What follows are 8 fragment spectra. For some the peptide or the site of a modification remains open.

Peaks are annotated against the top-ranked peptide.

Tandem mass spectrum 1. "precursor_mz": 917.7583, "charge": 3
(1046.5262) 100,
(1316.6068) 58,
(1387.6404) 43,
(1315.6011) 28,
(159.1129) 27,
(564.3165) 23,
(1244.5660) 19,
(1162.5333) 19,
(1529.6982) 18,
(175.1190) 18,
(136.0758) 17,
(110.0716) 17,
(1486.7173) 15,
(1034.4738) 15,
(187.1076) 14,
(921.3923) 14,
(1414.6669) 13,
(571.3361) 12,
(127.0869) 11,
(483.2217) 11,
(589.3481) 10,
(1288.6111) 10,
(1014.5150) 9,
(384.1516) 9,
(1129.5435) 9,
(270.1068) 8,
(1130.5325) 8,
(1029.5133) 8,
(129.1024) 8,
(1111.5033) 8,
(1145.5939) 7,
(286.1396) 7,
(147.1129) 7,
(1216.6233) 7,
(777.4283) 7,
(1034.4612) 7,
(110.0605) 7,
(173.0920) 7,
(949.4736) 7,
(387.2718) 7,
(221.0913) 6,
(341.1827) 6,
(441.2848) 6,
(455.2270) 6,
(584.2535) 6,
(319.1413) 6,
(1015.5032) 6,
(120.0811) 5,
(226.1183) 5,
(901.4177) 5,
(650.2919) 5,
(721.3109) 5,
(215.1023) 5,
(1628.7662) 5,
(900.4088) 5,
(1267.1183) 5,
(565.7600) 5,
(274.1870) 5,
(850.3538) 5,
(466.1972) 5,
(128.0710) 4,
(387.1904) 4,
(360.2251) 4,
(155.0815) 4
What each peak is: imm. H (110.07), imm. Y (136.08), y1 (175.12), b2 (221.09), y2 (274.19), y3 (387.27), b11-H2O (1034.46), y11 (1315.60), y12 (1414.67), y13 (1529.70), y14 (1628.77)
Candidate: YGSGSGQQSVTAVDVSDDSNSHWLVR (0.90)
Mods: none
Calculated mass: 2750.2532 Da
Precursor mass error: -0.1 ppm
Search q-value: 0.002

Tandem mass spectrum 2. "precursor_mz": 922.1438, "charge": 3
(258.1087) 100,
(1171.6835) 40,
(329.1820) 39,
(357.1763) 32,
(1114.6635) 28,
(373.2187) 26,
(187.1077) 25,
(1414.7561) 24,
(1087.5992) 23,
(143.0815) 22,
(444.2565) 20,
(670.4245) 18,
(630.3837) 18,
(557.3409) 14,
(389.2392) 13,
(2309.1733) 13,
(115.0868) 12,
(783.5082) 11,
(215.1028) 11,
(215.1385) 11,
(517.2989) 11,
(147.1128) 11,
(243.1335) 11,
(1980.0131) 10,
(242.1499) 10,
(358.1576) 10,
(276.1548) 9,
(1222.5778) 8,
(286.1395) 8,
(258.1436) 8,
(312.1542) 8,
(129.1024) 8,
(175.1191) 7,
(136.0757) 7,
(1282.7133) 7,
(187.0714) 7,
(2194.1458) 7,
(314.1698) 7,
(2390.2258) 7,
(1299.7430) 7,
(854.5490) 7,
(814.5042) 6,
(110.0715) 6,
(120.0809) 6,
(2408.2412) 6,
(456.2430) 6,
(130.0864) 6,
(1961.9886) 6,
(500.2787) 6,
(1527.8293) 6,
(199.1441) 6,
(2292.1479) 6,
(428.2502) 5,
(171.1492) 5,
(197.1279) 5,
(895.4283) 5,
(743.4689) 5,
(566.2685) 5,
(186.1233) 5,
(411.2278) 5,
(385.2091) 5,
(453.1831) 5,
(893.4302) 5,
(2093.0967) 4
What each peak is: imm. H (110.07), a2 (115.09), y1-H2O (129.10), y1-NH3 (130.09), b2 (143.08), y1 (147.11), int VV-CO (171.15), int AD (187.07), int DV-CO (187.11), int TI-H2O (197.13), int VV (199.14), int DV (215.10), int TI (215.14), int LQ (242.15), int LE (243.13), b3 (258.11), y2-H2O (258.14), y2 (276.15), int ADV (286.14), int DVV (314.17), a4 (329.18), b4 (357.18), int ADVV (385.21), y3 (389.24), a5 (428.25), int SNNH (453.18), b5 (456.24), y4 (517.30), y5 (630.38), y6 (743.47), y7 (814.50), y10 (1087.60), y13 (1414.76), y14 (1527.83), y18-H2O (1961.99), y18 (1980.01), y19 (2093.10), y20 (2194.15), y21-NH3 (2292.15), y21 (2309.17), y22-H2O (2390.23), y22 (2408.24)
Candidate: AADVVDTISNNHINNVGSEAILQLEK (0.99)
Mods: none
Calculated mass: 2763.4039 Da
Precursor mass error: +2.0 ppm
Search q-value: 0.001

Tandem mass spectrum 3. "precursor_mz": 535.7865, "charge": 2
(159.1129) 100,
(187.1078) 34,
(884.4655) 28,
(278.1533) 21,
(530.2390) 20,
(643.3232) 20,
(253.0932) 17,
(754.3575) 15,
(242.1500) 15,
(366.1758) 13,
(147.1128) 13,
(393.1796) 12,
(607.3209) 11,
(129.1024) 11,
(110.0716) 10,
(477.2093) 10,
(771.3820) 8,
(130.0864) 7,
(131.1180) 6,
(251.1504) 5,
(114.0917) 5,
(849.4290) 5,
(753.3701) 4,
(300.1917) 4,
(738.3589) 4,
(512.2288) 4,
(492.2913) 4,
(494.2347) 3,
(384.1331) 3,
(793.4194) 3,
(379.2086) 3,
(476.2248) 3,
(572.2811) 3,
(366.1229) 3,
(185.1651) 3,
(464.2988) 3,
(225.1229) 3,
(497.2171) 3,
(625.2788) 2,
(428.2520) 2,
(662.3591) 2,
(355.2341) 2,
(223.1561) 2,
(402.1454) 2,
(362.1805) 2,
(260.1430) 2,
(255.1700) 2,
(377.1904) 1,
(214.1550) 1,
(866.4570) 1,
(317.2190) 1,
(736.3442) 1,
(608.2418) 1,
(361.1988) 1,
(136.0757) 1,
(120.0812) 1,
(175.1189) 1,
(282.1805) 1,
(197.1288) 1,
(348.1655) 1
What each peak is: imm. H (110.07), y1-H2O (129.10), y1-NH3 (130.09), y1 (147.11), a2 (159.11), b2 (187.11), int LQ-CO (214.16), int LH-CO (223.16), int LQ (242.15), int LH (251.15), int HD (253.09), y2-H2O (260.14), y2 (278.15), b3-H2O (282.18), b3 (300.19), int LQL (355.23), int LHD (366.18), y6-H2O++ (377.19), int QLH (379.21), int HDM (384.13), y3 (393.18), b4 (428.25), int LQLH (492.29), int QLHD (494.23), int LHDM (497.22), y4-H2O (512.23), y4 (530.24), y5 (643.32), y6-H2O (753.37), y6-NH3 (754.36), y6 (771.38), b7 (793.42), y7-H2O (866.46), y7 (884.47)
Candidate: SVLQLHDMK (0.99)
Mods: none
Calculated mass: 1069.5590 Da
Precursor mass error: -0.5 ppm
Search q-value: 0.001

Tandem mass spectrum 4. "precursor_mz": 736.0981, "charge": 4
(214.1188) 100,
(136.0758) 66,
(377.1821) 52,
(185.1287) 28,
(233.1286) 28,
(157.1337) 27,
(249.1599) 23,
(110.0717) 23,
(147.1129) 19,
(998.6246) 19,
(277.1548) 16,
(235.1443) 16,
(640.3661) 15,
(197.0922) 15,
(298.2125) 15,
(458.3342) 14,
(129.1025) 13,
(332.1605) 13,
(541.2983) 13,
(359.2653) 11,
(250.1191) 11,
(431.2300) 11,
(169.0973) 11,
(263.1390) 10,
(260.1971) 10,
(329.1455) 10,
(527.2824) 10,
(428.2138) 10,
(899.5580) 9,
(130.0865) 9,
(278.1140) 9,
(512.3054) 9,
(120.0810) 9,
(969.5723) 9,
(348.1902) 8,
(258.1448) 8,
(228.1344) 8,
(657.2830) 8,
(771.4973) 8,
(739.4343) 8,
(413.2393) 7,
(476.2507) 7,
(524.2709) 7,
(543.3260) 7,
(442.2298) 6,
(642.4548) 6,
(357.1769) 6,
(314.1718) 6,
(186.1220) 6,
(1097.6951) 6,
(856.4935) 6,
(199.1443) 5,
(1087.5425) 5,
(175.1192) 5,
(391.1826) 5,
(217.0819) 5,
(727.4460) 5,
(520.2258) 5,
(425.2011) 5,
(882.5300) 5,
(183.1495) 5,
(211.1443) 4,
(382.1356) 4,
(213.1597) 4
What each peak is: imm. H (110.07), imm. F (120.08), y1-H2O (129.10), y1-NH3 (130.09), imm. Y (136.08), y1 (147.11), a2 (157.13), b2 (185.13), y2-H2O (258.14), b3 (298.21), y5++ (329.15), int HED (382.14), y3 (391.18), y4 (520.23), y5 (657.28), y9 (1087.54)
Candidate: ALIYLPYSEYC(+57.02)TDHQGLFLHEDEK (0.90)
Mods: carbamidomethylation on C11
Calculated mass: 2940.3640 Da
Precursor mass error: -0.2 ppm
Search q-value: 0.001

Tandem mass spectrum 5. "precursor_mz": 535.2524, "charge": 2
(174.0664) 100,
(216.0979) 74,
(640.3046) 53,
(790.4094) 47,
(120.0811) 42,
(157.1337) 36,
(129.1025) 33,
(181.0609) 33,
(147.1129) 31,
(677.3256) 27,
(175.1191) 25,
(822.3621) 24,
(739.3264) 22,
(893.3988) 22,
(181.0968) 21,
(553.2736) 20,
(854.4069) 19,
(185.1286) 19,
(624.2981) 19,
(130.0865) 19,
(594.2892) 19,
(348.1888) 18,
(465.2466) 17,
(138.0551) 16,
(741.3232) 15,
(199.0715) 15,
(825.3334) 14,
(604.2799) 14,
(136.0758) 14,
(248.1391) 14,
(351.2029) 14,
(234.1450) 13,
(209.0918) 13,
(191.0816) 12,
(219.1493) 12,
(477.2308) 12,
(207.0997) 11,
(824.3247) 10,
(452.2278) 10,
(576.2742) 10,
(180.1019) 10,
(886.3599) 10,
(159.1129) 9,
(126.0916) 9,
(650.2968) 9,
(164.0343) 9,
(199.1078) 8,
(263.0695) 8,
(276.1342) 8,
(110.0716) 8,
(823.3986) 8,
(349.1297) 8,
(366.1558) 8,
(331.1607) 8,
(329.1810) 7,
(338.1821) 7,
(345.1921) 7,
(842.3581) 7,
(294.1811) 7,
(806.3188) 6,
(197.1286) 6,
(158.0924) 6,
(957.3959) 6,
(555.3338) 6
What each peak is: imm. F (120.08), y1-H2O (129.10), y1-NH3 (130.09), y1 (147.11), b2-NH3 (199.07), b2 (216.10), y2 (294.18), b3 (329.18), y3 (351.20), y4 (465.25), y5-H2O (576.27), y5 (594.29), y6-CH4SO (677.33), y6 (741.32), y7-CH4SO (790.41), y7 (854.41)
Candidate: SQLM(+15.99)ENGFK (0.99)
Mods: oxidation on M4
Calculated mass: 1068.4910 Da
Precursor mass error: -0.7 ppm
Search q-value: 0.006

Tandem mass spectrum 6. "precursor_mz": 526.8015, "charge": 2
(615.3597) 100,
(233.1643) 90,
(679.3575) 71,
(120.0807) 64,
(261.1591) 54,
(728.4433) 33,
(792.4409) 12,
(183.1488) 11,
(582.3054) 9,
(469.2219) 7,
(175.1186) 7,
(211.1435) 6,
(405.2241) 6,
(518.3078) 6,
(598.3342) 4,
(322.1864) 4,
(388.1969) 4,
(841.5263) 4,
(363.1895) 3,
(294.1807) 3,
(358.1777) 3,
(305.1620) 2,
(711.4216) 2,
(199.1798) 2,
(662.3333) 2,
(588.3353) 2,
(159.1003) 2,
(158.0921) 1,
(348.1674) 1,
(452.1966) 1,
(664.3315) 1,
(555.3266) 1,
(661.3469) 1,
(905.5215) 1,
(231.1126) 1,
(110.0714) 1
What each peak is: imm. F (120.08), y1-NH3 (158.09), y1 (175.12), int LP-CO (183.15), int LP (211.14), a2 (233.16), b2 (261.16), y2-NH3 (305.16), y2 (322.19), int PIM(+15.99) (358.18), y3-CH4SO (405.22), y3-NH3 (452.20), y3 (469.22), y4-CH4SO (518.31), y4 (582.31), y5-CH4SO (615.36), y5-NH3 (662.33), y5 (679.36), y6-CH4SO (728.44), y6 (792.44), y7-CH4SO (841.53), y7 (905.52)
Candidate: FLLPIM(+15.99)FR (0.99)
Mods: oxidation on M6
Calculated mass: 1051.5889 Da
Precursor mass error: -0.4 ppm
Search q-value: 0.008

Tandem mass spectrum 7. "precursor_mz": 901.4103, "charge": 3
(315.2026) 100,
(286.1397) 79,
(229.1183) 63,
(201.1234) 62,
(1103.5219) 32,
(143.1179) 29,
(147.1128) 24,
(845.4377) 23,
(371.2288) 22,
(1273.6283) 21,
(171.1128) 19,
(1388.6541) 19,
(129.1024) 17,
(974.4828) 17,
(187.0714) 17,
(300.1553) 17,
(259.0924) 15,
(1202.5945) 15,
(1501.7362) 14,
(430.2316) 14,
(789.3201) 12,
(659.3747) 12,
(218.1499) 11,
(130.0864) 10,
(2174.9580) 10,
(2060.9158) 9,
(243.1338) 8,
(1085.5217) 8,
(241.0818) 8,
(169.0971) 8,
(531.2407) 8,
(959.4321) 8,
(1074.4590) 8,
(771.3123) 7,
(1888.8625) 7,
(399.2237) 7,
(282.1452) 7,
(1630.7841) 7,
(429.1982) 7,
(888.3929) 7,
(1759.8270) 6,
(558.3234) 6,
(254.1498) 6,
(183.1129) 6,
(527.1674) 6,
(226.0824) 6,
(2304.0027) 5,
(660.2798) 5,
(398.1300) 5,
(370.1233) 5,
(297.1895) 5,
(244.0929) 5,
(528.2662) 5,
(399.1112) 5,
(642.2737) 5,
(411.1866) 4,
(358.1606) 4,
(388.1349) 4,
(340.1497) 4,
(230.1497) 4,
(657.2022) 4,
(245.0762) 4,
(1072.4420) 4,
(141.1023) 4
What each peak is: y1-H2O (129.10), y1-NH3 (130.09), int PA-CO (141.10), int GL-CO (143.12), y1 (147.11), int PA (169.10), int GL (171.11), int EG (187.07), a2 (201.12), y2 (218.15), int EN-H2O (226.08), b2 (229.12), int TK (230.15), int EE-H2O (241.08), int LE (243.13), int EN (244.09), int DE (245.08), int EE (259.09), int EGL-H2O (282.15), b3 (286.14), y3-H2O (297.19), int EGL (300.16), y3 (315.20), int ELD-H2O (340.15), int ELD (358.16), int EEE-H2O (370.12), a4 (371.23), int EEE (388.13), b4 (399.22), int EGLE (429.20), y4 (430.23), b5 (528.27), y5 (558.32), y6 (659.37), y8 (845.44), y9 (974.48), b10 (1072.44), y10 (1103.52), y11 (1202.59), y12 (1273.63), y13 (1388.65), y14 (1501.74), y15 (1630.78), y16 (1759.83), y17 (1888.86), y19 (2060.92), y20 (2174.96), y21 (2304.00)
Candidate: VEGLENGDEEELDAVEEGETKDPAK (0.99)
Mods: none
Calculated mass: 2701.2090 Da
Precursor mass error: +0.0 ppm
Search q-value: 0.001

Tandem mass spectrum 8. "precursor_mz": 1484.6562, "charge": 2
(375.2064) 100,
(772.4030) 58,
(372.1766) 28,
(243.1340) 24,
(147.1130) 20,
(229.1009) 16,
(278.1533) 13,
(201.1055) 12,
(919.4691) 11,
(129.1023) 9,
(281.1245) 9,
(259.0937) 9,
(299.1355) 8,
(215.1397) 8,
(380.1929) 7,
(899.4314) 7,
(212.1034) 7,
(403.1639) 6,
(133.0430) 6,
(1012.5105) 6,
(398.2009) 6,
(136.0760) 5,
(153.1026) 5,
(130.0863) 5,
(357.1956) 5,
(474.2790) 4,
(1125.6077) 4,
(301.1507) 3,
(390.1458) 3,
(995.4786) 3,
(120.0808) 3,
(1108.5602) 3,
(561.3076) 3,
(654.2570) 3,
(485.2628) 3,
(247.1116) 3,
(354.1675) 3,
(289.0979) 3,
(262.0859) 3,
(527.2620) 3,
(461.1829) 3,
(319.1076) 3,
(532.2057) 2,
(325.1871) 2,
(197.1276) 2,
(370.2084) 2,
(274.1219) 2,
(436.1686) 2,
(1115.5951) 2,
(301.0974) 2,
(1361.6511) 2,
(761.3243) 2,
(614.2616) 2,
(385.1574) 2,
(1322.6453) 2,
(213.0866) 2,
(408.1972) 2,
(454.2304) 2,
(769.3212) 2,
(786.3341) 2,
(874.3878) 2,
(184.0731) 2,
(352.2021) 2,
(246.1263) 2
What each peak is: imm. F (120.08), y1-H2O (129.10), y1-NH3 (130.09), imm. C(cam) (133.04), imm. Y (136.08), y1 (147.11), int VP (197.13), int PM-CO (201.11), int PN (212.10), a2 (215.14), int PM (229.10), b2 (243.13), int LC(+57.02)-CO (246.13), int EE (259.09), int C(+57.02)T (262.09), int LC(+57.02) (274.12), y2 (278.15), int PNS-H2O (281.12), int C(+57.02)Q (289.10), int PNS (299.14), int C(+57.02)TG-H2O (301.10), int NSV (301.15), int C(+57.02)TG (319.11), b3-H2O (354.17), y3-H2O (357.20), b3 (372.18), y3 (375.21), int ELC(+57.02)-H2O (385.16), int C(+57.02)TGA (390.15), int PNSV (398.20), int ELC(+57.02) (403.16), int C(+57.02)QF (436.17), y4 (474.28), b4 (485.26), int EELC(+57.02) (532.21), y5 (561.31), y7 (772.40), y8 (919.47)
Candidate: IEELC(+57.02)TGAAYC(+57.02)QFM(+15.99)DMLFPNSVPMK (0.45) / IEELC(+57.02)TGAAYC(+57.02)QFMDM(+15.99)LFPNSVPMK (0.45)
Too few site-determining ions to place the modification firmly.

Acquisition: The study's record names Spodoptera frugiperda and Trichoplusia ni. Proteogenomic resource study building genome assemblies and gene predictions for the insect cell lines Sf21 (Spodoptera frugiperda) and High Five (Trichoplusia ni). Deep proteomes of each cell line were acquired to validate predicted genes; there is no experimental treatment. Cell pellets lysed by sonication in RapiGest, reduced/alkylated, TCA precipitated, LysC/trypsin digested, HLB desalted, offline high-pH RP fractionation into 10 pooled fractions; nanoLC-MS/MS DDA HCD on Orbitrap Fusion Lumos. Proteins were proteolysed with trypsin. Multiply charged fragments may be listed at their singly charged m/z, since the data were charge-deconvoluted.